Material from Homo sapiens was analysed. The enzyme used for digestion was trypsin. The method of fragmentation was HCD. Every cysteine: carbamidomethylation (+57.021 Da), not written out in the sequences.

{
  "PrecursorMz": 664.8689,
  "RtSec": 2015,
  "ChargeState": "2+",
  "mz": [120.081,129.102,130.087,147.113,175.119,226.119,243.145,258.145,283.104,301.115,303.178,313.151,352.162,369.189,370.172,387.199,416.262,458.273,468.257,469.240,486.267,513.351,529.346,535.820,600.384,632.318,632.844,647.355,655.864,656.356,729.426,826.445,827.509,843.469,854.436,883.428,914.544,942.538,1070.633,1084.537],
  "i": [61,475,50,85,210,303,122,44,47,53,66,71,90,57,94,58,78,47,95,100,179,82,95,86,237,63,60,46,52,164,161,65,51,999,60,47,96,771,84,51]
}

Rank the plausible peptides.
GSNKVNEALLQR
Probability: 99%

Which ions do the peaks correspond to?
175.119 → y1
243.145 → int. NK
303.178 → y2
369.189 → b4-H2O
370.172 → b4-NH3
387.199 → b4
416.262 → y3
458.273 → a5
468.257 → b5-H2O
469.240 → b5-NH3
486.267 → b5
529.346 → y4
535.820 → y9 2+
600.384 → y5
655.864 → prec-H2O 2+
656.356 → prec-NH3 2+
729.426 → y6
826.445 → y7-NH3
843.469 → y7
942.538 → y8
1070.633 → y9

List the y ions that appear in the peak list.
y1, y2, y3, y4, y5, y6, y7, y8 and y9.